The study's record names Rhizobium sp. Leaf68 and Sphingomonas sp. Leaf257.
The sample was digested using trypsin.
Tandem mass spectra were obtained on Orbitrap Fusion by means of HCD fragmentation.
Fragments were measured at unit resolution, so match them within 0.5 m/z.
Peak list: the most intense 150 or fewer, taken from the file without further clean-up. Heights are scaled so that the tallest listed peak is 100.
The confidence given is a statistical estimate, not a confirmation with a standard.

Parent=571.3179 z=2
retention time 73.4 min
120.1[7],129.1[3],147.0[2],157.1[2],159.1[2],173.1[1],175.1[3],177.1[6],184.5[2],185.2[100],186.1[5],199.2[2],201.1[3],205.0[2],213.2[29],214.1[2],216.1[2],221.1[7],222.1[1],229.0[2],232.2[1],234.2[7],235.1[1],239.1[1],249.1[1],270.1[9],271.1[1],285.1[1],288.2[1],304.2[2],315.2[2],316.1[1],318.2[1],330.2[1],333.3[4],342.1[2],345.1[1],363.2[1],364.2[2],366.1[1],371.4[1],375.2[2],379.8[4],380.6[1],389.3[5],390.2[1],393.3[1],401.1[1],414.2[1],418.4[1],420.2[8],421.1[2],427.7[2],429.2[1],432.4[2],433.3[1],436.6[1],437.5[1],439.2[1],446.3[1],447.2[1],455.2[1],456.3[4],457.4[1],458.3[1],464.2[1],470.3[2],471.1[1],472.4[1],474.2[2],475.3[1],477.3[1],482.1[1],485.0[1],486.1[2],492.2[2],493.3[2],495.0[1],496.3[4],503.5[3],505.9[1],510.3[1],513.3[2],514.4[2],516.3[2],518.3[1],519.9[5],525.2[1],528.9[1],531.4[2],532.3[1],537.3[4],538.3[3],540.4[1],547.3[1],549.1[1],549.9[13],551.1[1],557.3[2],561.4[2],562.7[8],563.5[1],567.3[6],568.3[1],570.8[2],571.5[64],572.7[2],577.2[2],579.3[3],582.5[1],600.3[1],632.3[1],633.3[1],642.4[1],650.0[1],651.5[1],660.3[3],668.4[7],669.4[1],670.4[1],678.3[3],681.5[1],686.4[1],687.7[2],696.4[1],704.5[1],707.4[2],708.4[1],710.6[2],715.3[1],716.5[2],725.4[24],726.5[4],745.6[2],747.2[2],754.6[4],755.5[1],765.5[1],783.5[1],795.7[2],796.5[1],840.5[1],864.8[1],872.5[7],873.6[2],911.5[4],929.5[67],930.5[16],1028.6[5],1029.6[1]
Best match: LVGFGTFSVSK
Confidence in the match: 0.99
PTMs: none
Molecular formula: C54H84N12O15
Precursor error: +2.9 ppm
Matched intensity: 54%
Bonds covered: 9 of 10
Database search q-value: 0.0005
Neutral mass: 1140.621 Da
Order not fixed by the main ion series: S10-K11
Identified fragments: 185.2 = a2; 929.5 = y9; 213.2 = b2; 725.4 = y7; 930.5 = y9 13C; 270.1 = b3; 420.2 = y4; 668.4 = y6; 234.2 = y2; 872.5 = y8; 120.1 = imm F; 567.3 = y5; 389.3 = a4; 1028.6 = y10; 911.5 = y9-H2O; 456.3 = b5-H2O; 333.3 = y3; 726.5 = y7 13C; 129.1 = y1-H2O; 557.3 = b6-H2O; 873.6 = y8 13C; 707.4 = y7-H2O; 474.2 = b5; 421.1 = y4 13C; 1029.6 = y10 13C; 669.4 = y6 13C; 457.4 = b5-H2O 13C; 568.3 = y5 13C; 708.4 = y7-H2O 13C